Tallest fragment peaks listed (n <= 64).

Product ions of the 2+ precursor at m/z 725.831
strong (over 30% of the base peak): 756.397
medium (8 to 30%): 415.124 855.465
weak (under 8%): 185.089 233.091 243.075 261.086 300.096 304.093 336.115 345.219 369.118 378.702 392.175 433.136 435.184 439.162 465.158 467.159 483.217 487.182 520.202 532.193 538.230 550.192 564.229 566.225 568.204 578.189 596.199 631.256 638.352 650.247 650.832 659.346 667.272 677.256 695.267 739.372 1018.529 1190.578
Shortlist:
1. EMGREEEKWEK (prob. 0.60)
Precursor neutral mass: 1449.647 Da
Assignments:
1190.578 y9
233.091 a2
243.075 b2-18
300.096 b3-18
261.086 b2

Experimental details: The sample was digested using trypsin. MS used: impact II.